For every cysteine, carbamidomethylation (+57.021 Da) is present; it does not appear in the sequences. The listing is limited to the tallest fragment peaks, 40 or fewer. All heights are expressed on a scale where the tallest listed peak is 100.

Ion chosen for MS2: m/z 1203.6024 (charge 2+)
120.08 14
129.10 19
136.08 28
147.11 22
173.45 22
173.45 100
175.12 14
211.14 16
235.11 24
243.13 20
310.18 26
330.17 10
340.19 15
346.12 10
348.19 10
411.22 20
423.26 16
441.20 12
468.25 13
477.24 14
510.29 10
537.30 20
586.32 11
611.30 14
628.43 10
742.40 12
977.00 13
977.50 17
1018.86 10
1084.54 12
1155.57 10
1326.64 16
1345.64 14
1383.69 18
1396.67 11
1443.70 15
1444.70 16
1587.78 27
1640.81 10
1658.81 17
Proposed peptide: EGVYSLVAGFVEAGESVESALHR [highly likely, 90%]
Calculated mass: 2405.1863 Da | Precursor mass error: +1.6 ppm | Explained intensity: 21% | Bonds covered: 6 of 22 | Protein match: NAD(+) diphosphatase (nudC, A0AA86AMU8) | Order taken from the database: E1-V7, G9-F10, V11-E12, G14-H22
Labelled peaks:
120.08 14 immonium F
129.10 19 unassigned
136.08 28 immonium Y
147.11 22 unassigned
173.45 22 unassigned
173.45 100 unassigned
175.12 14 y1
211.14 16 unassigned
235.11 24 unassigned
243.13 20 unassigned
310.18 26 unassigned
330.17 10 unassigned
340.19 15 unassigned
346.12 10 unassigned
348.19 10 unassigned
411.22 20 unassigned
423.26 16 unassigned
441.20 12 unassigned
468.25 13 unassigned
477.24 14 unassigned
510.29 10 unassigned
537.30 20 unassigned
586.32 11 unassigned
611.30 14 unassigned
628.43 10 unassigned
742.40 12 unassigned
977.00 13 unassigned
977.50 17 unassigned
1018.86 10 unassigned
1084.54 12 y10
1155.57 10 y11
1326.64 16 unassigned
1345.64 14 unassigned
1383.69 18 y13
1396.67 11 unassigned
1443.70 15 unassigned
1444.70 16 unassigned
1587.78 27 y15
1640.81 10 y16-H2O
1658.81 17 y16

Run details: The study covers Sulfurospirillum multivorans and Sulfurospirillum cavolei NBRC 109482. Recorded for this sample: material: cells; extract: crude extract, short SDS gel cleanup. Proteolytic enzyme: trypsin. The peptide ions were fragmented by HCD; the mass spectrometer was Orbitrap Fusion.